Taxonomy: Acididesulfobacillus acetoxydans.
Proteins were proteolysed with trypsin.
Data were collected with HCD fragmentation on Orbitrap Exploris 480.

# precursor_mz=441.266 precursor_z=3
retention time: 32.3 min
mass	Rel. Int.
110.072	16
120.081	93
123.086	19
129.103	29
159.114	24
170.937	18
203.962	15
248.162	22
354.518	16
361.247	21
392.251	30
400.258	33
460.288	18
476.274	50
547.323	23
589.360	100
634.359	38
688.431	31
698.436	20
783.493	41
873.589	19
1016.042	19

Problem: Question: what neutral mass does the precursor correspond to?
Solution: Multiplying (m/z − 1.00728) by 3 gives a neutral mass of 1320.776 Da.

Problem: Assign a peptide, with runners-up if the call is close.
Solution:
  KGTLFSVLDLTK (confident)

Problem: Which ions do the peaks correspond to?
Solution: 248.162 y2 | 361.247 y3 | 476.274 y4 | 589.360 y5 | 688.431 y6 | 400.258 b4 | 547.323 b5 | 634.359 b6 | 129.103 y1-H2O | 120.081 imm. F

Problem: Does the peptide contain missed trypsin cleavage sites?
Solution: The chain stayed uncut after K1, which makes 1.

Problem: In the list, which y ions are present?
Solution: y2, y3, y4, y5 and y6.

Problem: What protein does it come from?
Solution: DNA mismatch repair protein MutS (mutS, A0A8S0WGJ1), residues 274 to 285.

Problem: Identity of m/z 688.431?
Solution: The peak at m/z 688.431 is y6: the last 6 residues (VLDLTK), charge 1+.